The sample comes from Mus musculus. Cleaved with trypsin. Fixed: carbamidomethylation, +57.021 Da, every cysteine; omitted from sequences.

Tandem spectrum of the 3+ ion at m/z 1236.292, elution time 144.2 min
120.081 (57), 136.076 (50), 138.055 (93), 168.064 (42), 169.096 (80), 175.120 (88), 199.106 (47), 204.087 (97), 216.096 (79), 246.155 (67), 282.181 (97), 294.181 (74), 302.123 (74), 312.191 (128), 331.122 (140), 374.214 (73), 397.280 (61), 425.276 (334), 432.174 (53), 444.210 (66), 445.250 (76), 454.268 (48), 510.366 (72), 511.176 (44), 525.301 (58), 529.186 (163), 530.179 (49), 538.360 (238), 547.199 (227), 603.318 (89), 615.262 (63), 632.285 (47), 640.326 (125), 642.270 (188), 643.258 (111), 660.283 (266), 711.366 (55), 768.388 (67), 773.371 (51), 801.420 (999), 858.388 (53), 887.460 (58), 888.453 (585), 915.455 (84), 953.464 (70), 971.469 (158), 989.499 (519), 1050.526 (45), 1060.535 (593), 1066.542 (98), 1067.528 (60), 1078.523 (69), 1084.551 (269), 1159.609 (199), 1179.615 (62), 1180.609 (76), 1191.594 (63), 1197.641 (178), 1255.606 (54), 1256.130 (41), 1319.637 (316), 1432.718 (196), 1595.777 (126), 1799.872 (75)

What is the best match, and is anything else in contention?
1) SENTDIPTLLIPAITAADAGFYLCVATSPTGTAQAR (very high)

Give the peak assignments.
175.120  y1
246.155  y2
374.214  y3
445.250  y4
603.318  y6
801.420  y8
888.453  y9
989.499  y10
1060.535  y11
1159.609  y12
1319.637  y13
1432.718  y14
1595.777  y15
1799.872  y17
1255.606  y25²⁺
331.122  b3
432.174  b4
547.199  b5
660.283  b6
858.388  b8
971.469  b9
1084.551  b10
1197.641  b11
529.186  b5-H2O
530.179  b5-NH3
642.270  b6-H2O
643.258  b6-NH3
953.464  b9-H2O
1066.542  b10-H2O
1067.528  b10-NH3
1179.615  b11-H2O
1180.609  b11-NH3
632.285  a6
169.096  int. PA
199.106  int. PT
216.096  int. NT
282.181  int. IPA
294.181  int. IPT-H2O
312.191  int. IPT
425.276  int. IPTL
444.210  int. NTDI
454.268  int. PAITA
525.301  int. PAITAA
538.360  int. PTLLI
120.081  imm. F
136.076  imm. Y

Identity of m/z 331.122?
m/z 331.122 is identified as b3, representing the first 3 residues (SEN), charge 1+.